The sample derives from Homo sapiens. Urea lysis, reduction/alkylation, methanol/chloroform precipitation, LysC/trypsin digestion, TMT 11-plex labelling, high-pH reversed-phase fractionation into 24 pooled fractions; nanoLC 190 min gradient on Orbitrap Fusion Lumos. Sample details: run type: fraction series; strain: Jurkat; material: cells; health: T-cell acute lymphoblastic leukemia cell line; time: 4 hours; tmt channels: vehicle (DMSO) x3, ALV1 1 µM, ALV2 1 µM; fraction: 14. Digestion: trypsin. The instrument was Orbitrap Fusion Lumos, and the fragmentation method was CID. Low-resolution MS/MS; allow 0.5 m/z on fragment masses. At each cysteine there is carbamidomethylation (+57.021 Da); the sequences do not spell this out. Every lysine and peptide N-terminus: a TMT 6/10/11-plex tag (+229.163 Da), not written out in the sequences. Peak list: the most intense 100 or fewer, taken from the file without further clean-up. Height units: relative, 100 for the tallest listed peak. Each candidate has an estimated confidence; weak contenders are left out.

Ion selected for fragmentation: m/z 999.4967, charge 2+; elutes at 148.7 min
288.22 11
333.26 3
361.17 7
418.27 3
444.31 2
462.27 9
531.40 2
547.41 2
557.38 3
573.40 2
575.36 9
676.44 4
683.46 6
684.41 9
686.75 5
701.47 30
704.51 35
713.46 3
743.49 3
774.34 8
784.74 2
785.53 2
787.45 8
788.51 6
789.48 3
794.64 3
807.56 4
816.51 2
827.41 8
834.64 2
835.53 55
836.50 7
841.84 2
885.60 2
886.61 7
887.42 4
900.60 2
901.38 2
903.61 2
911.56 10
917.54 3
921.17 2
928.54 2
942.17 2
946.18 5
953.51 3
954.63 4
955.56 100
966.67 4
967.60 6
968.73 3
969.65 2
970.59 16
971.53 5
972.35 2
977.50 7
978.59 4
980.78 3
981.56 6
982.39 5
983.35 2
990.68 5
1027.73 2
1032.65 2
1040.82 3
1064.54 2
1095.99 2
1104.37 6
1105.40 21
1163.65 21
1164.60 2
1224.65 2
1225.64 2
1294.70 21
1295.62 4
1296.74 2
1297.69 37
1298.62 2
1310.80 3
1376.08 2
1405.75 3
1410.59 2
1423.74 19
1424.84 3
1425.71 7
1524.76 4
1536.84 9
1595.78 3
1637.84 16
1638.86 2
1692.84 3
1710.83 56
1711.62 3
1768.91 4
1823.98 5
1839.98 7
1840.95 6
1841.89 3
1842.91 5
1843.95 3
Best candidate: MTIEMYPSDQVADLR
Confidence: 99%
Other possibilities: n/a
Modified residues: only the fixed ones | Elemental formula: C83[13C]4H141N20[15N]O28S2 | Calculated monoisotopic mass: 1996.9801 Da | Error: -0.6 ppm | Share of listed intensity explained: 58% | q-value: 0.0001 | Protein match: Ubiquitin carboxyl-terminal hydrolase 34 (USP34, Q70CQ2) | Residues: 1224-1238 | Organism: Homo sapiens | Precursor neutral mass: 1996.979 Da | Order taken from the database: Y6-P7
Interpreted peaks:
- 1710.83: b13
- 835.53: b5
- 1297.69: b9
- 704.51: b4
- 701.47: y6
- 1163.65: y10
- 1294.70: y11
- 1423.74: y12
- 1637.84: y14
- 970.59: a6
- 288.22: y2
- 1536.84: y13
- 684.41: y6-NH3
- 462.27: b2
- 575.36: b3
- 836.50: b5 isotope
- 1425.71: b10
- 361.17: b1
- 981.56: b6-NH3
- 683.46: y6-H2O
- 982.39: b6-NH3 isotope
- 1823.98: b14
- 990.68: p-H2O++
- 676.44: a4
- 1295.62: y11 isotope
- 807.56: a5
- 1524.76: b11
- 1692.84: b13-H2O
- 1405.75: y12-H2O
- 1595.78: b12
- 333.26: a1
- 557.38: b3-H2O
- 1424.84: y12 isotope
- 903.61: y8
- 547.41: a3
- 1298.62: b9 isotope
- 885.60: y8-H2O
- 816.51: y7
- 1638.86: y14 isotope
- 444.31: b2-H2O
- 573.40: y5